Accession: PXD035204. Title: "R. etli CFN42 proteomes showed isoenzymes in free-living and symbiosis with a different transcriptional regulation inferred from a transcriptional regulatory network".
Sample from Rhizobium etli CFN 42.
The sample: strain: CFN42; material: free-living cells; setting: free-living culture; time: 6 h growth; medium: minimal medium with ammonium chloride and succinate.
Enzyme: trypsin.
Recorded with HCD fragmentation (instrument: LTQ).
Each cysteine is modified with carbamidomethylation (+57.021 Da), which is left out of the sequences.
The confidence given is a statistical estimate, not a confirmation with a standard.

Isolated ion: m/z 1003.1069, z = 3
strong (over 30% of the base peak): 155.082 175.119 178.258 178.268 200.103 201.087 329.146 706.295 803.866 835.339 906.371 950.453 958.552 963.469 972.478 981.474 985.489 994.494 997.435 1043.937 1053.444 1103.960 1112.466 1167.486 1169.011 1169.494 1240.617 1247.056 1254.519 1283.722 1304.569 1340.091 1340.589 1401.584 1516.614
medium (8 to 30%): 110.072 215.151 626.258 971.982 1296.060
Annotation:
- 175.119: y1
- 706.295: y6
- 835.339: y7
- 906.371: y8
- 1053.444: y9
- 1167.486: y10
- 1254.519: y11
- 1401.584: y12
- 1516.614: y13
- 1043.937: y18++
- 1112.466: y19++
- 1169.011: y20++
- 1247.056: y22++
- 1304.569: y23++
- 1340.091: y24++
- 200.103: b3
- 329.146: b4
- 803.866: b16++
- 1103.960: y19-NH3++
- 1296.060: y23-NH3++
- 997.435: precursor-NH3+++
- 201.087: int. AE
- 110.072: immonium H
- 1340.589: y24++ isotope
Peptide call: GAAEADGVIHTAFNHDFSNFAENCAADR
Conf.: almost certain, 99%
Theoretical neutral mass: 3006.2951 Da
Matched intensity: 66%
Bond coverage: 16 of 27
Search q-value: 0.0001
Source protein: Nucleoside-diphosphate-sugar epimerase dehydratase protein (RHE_CH02628, Q2K6Y6)
Observed mass: 3006.299 Da
Residues whose order the peaks leave open: G1-A3, G7-V8, T11-H15, N23-D27